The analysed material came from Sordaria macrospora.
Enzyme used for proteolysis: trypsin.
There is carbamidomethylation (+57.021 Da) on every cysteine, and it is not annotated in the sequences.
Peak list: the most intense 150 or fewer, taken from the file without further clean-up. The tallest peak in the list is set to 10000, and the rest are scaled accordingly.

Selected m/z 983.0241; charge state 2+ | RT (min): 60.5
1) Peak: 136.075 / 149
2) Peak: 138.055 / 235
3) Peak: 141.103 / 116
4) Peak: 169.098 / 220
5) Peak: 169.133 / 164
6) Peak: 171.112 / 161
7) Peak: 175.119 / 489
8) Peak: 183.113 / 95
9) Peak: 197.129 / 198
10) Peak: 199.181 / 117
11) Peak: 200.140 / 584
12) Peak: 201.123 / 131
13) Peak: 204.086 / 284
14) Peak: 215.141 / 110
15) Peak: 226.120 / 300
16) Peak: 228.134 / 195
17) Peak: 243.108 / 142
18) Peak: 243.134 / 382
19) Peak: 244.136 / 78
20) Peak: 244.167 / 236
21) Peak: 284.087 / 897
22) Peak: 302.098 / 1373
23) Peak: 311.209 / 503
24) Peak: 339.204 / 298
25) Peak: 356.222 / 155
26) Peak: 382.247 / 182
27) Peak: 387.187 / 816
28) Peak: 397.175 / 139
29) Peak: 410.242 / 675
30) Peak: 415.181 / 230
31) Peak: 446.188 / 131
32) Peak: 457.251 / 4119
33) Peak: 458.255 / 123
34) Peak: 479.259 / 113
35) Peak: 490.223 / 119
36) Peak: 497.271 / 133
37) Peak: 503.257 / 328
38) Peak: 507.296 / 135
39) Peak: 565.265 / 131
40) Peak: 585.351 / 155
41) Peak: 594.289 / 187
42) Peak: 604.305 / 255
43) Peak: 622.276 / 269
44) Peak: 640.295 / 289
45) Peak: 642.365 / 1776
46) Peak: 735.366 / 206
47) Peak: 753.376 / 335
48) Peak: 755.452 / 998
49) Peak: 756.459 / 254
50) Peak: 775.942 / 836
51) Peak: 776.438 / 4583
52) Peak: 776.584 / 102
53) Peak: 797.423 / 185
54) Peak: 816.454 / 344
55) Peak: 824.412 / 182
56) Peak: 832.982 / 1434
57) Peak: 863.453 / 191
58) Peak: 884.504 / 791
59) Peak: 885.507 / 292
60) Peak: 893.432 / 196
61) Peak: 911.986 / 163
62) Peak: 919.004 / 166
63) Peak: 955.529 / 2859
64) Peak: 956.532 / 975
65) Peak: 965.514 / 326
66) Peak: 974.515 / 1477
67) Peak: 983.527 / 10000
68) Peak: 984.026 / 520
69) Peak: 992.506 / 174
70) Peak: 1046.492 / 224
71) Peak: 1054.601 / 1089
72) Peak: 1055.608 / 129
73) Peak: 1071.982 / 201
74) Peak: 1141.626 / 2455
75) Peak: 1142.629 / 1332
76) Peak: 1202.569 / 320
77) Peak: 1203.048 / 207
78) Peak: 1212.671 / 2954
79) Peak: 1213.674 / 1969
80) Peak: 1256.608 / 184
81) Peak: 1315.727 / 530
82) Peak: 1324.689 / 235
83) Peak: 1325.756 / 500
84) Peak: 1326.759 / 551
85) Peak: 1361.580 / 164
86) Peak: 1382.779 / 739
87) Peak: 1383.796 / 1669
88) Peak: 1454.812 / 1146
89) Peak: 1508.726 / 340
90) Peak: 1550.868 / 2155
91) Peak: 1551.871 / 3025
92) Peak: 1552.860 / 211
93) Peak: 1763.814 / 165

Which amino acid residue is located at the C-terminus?
R (arginine).

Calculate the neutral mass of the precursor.
Applying (m/z − 1.00728) × 2 yields 1964.034 Da.

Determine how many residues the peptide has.
Its length is 20 residues.

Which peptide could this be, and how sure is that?
EGDLPAGLASVAELGKPGQR, very strong, 99%

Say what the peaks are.
- internal-PA-28, 141.103
- internal-PA, 169.098
- internal-GL, 171.112
- y1, 175.119
- internal-PAG, 226.120
- internal-EL, 243.134
- internal-EL 13C, 244.136
- b3-18, 284.087
- b3, 302.098
- internal-LPAG, 339.204
- a4, 387.187
- b4-18, 397.175
- internal-PAGLA, 410.242
- b4, 415.181
- y4, 457.251
- y4 13C, 458.255
- internal-PAGLAS, 497.271
- b6-18, 565.265
- y5, 585.351
- b7-18, 622.276
- b7, 640.295
- y6, 642.365
- b8-18, 735.366
- b8, 753.376
- y7, 755.452
- y7 13C, 756.459
- y16(2+), 775.942
- b9, 824.412
- y8, 884.504
- y8 13C, 885.507
- b10-18, 893.432
- y9, 955.529
- y9 13C, 956.532
- p-17(2+), 974.515
- b11-18, 992.506
- y10, 1054.601
- y10 13C, 1055.608
- y11, 1141.626
- y11 13C, 1142.629
- y12, 1212.671
- y12 13C, 1213.674
- y13, 1325.756
- y13 13C, 1326.759
- y14, 1382.779
- y16, 1550.868
- y16 13C, 1551.871

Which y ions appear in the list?
y1, y4, y5, y6, y7, y8, y9, y10, y11, y12, y13, y14 and y16.

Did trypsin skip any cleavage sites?
No site was missed.